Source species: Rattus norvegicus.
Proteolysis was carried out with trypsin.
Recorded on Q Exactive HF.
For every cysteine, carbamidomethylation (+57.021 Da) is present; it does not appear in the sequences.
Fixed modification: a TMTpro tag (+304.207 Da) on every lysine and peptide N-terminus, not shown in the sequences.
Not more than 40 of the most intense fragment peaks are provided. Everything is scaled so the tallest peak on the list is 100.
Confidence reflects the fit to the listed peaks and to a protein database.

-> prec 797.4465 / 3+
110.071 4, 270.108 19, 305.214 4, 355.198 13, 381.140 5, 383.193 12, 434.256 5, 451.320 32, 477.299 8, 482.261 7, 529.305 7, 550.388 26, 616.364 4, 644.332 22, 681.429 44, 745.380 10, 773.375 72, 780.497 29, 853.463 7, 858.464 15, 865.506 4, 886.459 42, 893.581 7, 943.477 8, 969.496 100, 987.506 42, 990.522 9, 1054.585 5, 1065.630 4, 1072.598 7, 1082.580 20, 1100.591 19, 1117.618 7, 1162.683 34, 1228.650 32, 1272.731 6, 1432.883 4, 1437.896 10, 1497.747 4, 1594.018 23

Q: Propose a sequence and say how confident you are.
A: SHDEITIQPGDIVMVK (0.99)

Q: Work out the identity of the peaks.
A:
451.320,y1
550.388,y2
681.429,y3
780.497,y4
893.581,y5
1065.630,y7
1162.683,y8
529.305,b2
644.332,b3
773.375,b4
886.459,b5
987.506,b6
1100.591,b7
1228.650,b8
1497.747,b11
1272.731,y9-18
969.496,b6-18
1082.580,b7-18
745.380,a4
858.464,a5
1072.598,a7
270.108,internal PGD
383.193,internal PGDI
482.261,internal PGDIV
110.071,immonium H
305.214,cleaved tag